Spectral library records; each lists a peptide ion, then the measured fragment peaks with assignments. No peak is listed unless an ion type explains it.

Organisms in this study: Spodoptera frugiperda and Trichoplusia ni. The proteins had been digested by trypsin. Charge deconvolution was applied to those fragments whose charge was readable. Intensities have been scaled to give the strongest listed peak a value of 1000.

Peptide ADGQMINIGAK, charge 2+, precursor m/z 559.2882
<peaks>
- 129.102 152 = y1-H2O
- 147.113 61 = y1
- 159.076 136 = a2
- 186.087 87 = int. GQ
- 187.072 110 = b2
- 275.171 324 = y3
- 502.302 155 = y5
- 615.385 595 = y6
- 746.423 1000 = y7
- 931.491 146 = y9
</peaks>
Probability: 0.99

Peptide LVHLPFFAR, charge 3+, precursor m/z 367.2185
<peaks>
- 110.071 395 = immonium H
- 112.087 22 = immonium R-NH3
- 120.081 1000 = immonium F
- 157.109 14 = y1-H2O
- 158.092 89 = y1-NH3
- 175.119 428 = y1
- 183.149 11 = int. LP-CO
- 185.165 70 = a2
- 191.117 65 = int. FA-CO
- 197.115 26 = y3²⁺
- 209.139 39 = int. VH-CO
- 211.144 25 = int. LP
- 213.160 11 = b2
- 217.133 88 = int. PF-CO
- 219.111 57 = int. FA
- 223.155 153 = int. HL-CO
- 229.129 126 = y2-NH3
- 232.154 12 = b4²⁺
- 237.134 220 = int. VH
- 245.129 44 = int. PF
- 246.156 363 = y2
- 251.150 205 = int. HL
- 295.143 18 = int. FF
- 332.208 116 = b3-H2O
- 350.218 769 = b3
- 376.197 112 = y3-NH3
- 392.196 18 = int. PFF
- 393.224 750 = y3
- 435.307 65 = a4
- 445.288 15 = b4-H2O
- 447.271 81 = int. VHLP
- 463.302 174 = b4
- 523.266 18 = y4-NH3
- 532.360 39 = a5
- 540.292 232 = y4
- 560.355 49 = b5
- 620.318 24 = y5-NH3
- 637.345 444 = y5
- 679.428 32 = a6
- 707.419 15 = b6
- 750.428 116 = y6
</peaks>
Probability: 0.99